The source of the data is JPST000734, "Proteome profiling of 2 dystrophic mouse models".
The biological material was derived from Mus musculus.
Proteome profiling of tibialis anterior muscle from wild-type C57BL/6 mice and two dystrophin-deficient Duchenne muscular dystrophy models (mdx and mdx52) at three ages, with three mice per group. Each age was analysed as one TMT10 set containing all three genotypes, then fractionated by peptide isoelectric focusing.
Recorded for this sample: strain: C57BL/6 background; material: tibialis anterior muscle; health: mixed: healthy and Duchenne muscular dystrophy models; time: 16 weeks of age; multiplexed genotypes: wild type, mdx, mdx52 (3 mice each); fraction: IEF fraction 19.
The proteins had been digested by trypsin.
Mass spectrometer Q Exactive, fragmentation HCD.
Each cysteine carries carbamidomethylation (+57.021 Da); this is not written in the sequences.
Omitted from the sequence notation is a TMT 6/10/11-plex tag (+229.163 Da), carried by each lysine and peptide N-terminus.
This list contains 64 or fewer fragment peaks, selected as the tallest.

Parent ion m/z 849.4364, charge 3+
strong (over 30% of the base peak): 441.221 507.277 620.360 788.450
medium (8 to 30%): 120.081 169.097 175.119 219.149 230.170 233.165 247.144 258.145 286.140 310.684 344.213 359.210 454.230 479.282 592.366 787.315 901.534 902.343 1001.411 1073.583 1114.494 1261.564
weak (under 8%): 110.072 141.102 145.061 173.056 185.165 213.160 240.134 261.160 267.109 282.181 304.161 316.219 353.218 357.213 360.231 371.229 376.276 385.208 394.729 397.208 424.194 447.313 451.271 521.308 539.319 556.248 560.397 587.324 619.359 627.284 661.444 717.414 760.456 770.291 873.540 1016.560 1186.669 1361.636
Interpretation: NYLPAIN(+0.98)GIVFLVDCADHER
Estimated confidence: near certain
Formula: C111[13C]4H177N28[15N]O34S; Monoisotopic mass: 2545.2838 Da; Error: +1.4 ppm; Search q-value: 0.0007; From protein: Small COPII coat GTPase SAR1B (Sar1b, Q9CQC9)
Annotated peaks: {"imm. H": 110.072, "imm. F": 120.081, "internal PA-CO": 141.102, "internal N(+0.98)G-CO": 145.061, "internal PA": 169.097, "internal N(+0.98)G": 173.056, "y1": 175.119, "internal IV-CO": 185.165, "internal IV": 213.160, "internal VF-CO": 219.149, "intact tag": 230.170, "internal FL-CO": 233.165, "internal VF": 247.144, "internal FL": 261.160, "internal HE": 267.109, "internal LPA": 282.181, "internal IN(+0.98)G": 286.140, "y2": 304.161, "a1": 316.219, "b1": 344.213, "internal IVF": 360.231, "internal N(+0.98)GIV": 385.208, "internal PAIN(+0.98)": 397.208, "y3-NH3": 424.194, "y3": 441.221, "internal PAIN(+0.98)G": 454.230, "a2": 479.282, "b2": 507.277, "y4": 556.248, "a3": 592.366, "b3": 620.360, "y5": 627.284, "b4": 717.414, "a5": 760.456, "y6-NH3": 770.291, "y6": 787.315, "b5": 788.450, "a6": 873.540, "b6": 901.534, "y7": 902.343, "y8": 1001.411, "b7": 1016.560, "b8": 1073.583, "y9": 1114.494, "b9": 1186.669, "y10": 1261.564}